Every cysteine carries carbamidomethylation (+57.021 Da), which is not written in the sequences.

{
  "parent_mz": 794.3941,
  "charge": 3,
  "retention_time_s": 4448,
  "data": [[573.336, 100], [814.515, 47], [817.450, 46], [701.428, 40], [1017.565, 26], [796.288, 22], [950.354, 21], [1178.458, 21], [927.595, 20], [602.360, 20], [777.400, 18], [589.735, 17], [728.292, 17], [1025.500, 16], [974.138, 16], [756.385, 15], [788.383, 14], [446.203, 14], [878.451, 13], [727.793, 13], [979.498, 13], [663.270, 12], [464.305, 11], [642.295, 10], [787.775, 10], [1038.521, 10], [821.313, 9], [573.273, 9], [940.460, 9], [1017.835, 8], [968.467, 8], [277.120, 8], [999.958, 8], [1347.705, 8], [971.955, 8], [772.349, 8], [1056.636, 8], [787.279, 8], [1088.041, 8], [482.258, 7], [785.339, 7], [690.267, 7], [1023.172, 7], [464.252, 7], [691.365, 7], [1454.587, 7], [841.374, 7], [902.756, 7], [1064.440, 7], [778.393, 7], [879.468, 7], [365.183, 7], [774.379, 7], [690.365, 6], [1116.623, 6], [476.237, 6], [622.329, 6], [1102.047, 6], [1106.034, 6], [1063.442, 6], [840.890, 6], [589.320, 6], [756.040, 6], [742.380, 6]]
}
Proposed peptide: DSSRDEMEIDFEILKPSTLR
Conf.: very high
Mods: none; Calculated mass: 2380.1580 Da; Matched intensity: 50%; Bond coverage: 11 of 19; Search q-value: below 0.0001; Stretches of unproven order: D1-R4, D5-E6, P16-R20
Peak identities: 573.336 is y5, 701.428 is y6, 814.515 is y7, 927.595 is y8, 464.305 is y8++, 1056.636 is y9, 602.360 is y10++, 446.203 is b4, 690.267 is b6, 821.313 is b7, 950.354 is b8, 1063.442 is b9, 1178.458 is b10, 589.735 is b10++, 663.270 is b11++, 1454.587 is b12, 727.793 is b12++, 840.890 is b14++, 788.383 is p-H2O+++, 277.120 is internal FE, 728.292 is b12++ isotope, 1064.440 is b9 isotope

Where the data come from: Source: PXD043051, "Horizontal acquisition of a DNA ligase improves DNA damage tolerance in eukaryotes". The sample analysed here came from Adineta vaga. Sample details: material: whole animal soluble protein extract. Peptides were generated by digestion with trypsin. The spectra were recorded on timsTOF Pro.